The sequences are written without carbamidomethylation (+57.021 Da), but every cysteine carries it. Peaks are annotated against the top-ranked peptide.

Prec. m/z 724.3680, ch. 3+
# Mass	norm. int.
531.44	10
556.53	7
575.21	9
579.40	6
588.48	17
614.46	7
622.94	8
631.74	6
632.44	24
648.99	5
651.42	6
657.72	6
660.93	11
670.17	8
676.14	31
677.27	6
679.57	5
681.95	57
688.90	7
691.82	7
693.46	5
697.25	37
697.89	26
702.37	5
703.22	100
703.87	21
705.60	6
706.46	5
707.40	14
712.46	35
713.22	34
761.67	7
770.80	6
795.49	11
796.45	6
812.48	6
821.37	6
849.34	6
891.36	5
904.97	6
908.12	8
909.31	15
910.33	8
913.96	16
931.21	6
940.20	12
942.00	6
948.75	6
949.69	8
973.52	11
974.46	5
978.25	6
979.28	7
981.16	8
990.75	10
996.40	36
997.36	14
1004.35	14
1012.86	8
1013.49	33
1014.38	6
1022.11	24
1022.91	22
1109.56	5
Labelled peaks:
* 531.44 = y(5)
* 632.44 = y(6) +T
* 795.49 = y(7) +Y
* 909.31 = y(8) +N
* 996.40 = y(9) +S
* 1109.56 = y(10) +I
* 908.12 = y(16)++
* 973.52 = y(17)++ +M
* 1022.11 = y(18)++ +P
* 681.95 = y(18)+++
* 588.48 = b(10)++
* 631.74 = b(11)++ +S
* 688.90 = b(12)++ +N
* 849.34 = b(15)++ +YTG
* 1013.49 = b(18)++ +KAQ
* 622.94 = b(11)-H2O++
* 676.14 = b(6) or b(18)+++
* 796.45 = y(7) 13C
* 910.33 = y(8) 13C
* 997.36 = y(9) 13C
Top candidate: KPMM(+15.99)TAKEEISNYTGKAQK [75%]; alternatively KPM(+15.99)MTAKEEISNYTGKAQK [25%]
Positional isomers that this scan does not fully resolve.
From protein: Aldehyde-alcohol dehydrogenase (C8U37_1337, A0A2T5I843)
Precursor neutral mass: 2170.082 Da

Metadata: Material from Trichococcus patagoniensis was analysed. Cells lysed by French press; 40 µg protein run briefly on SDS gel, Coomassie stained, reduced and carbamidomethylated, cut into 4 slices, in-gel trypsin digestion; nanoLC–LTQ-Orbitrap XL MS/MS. Experimental condition: strain: DSM 18806T; material: cells; treatment: growth at 30 °C; extract: French press lysate, in-gel tryptic digest; fraction: gel slice a. The peptides come from proteins digested with trypsin. Dissociation method: CID. Fragment m/z values are accurate only to about 0.5.